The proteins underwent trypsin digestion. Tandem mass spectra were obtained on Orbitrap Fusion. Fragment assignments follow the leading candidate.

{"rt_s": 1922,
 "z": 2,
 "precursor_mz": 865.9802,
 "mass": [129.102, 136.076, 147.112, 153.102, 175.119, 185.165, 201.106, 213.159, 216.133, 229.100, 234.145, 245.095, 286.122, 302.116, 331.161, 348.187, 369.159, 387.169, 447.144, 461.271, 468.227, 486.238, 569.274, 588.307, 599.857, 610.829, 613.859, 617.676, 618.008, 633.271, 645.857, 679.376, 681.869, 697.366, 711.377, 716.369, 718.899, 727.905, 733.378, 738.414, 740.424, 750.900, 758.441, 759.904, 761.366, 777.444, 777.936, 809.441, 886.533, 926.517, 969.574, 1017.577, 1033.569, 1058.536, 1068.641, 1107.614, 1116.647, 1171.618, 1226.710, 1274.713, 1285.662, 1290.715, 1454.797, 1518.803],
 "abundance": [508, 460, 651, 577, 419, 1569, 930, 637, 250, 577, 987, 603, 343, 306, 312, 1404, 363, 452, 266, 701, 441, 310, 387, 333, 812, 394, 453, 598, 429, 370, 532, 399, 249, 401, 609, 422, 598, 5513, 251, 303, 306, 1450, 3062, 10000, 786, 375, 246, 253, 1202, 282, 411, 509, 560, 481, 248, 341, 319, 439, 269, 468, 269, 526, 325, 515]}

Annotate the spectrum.
129.10 [y1-H2O+]; 147.11 [y1+]; 185.17 [a2+]; 213.16 [b2+]; 216.13 [y2-H2O+]; 234.15 [y2+]; 245.10 [int. PM(ox)]; 302.12 [int. PM(ox)G]; 331.16 [y3-NH3+]; 348.19 [y3+]; 461.27 [y4+]; 633.27 [int. PM(ox)GTVM]; 679.38 [y13-CH4SO++]; 711.38 [y13++]; 727.91 [y14-CH4SO++]; 740.42 [y7-H2O+]; 750.90 [y14-H2O++]; 758.44 [y7+]; 759.90 [y14++]; 777.44 [y15-CH4SO++]; 809.44 [y15++]; 886.53 [y8+]; 1017.58 [y9+]; 1116.65 [y10+]; 1274.71 [y12+]; 1454.80 [y14-CH4SO+]; 1518.80 [y14+]

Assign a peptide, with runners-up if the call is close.
IVPM(ox)GTVMKPSIINSK 85%; or IVPMGTVM(ox)KPSIINSK 10%

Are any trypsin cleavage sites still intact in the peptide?
Count: 0.

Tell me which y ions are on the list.
y1, y2, y3, y4, y7, y8, y9, y10, y12, y13, y14 and y15.

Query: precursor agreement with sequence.
The error is -0.7 ppm relative to the theoretical m/z of 865.9808.

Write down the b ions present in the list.
b2.